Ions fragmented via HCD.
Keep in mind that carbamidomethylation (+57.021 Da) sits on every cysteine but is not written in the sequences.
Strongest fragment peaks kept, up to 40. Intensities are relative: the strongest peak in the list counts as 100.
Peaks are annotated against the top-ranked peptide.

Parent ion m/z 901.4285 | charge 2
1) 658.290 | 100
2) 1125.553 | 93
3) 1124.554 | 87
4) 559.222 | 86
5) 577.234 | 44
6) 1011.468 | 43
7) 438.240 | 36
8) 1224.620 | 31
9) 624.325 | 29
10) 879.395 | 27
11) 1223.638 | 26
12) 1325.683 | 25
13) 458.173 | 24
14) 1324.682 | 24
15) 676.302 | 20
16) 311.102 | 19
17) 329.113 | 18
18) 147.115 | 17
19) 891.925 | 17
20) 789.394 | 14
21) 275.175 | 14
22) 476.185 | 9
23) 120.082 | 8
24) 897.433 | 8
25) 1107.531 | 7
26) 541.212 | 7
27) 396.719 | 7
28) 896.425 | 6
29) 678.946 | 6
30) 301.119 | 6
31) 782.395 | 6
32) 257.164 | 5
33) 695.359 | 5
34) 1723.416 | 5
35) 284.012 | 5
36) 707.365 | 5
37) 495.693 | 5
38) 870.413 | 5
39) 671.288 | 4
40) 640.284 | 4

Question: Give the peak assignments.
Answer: 120.082 -> Imm-F, 147.115 -> y1, 257.164 -> y2-H2O, 275.175 -> y2, 438.240 -> y3, 624.325 -> y4, 695.359 -> y5, 782.395 -> y6, 1011.468 -> y8, 1107.531 -> b10, 1124.554 -> y9, 1125.553 -> y9 isotope, 1324.682 -> y11, 1325.683 -> y11 isotope

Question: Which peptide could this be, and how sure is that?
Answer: {"WGSFTVLDNSAWYQK": "high"}

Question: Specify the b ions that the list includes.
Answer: b10.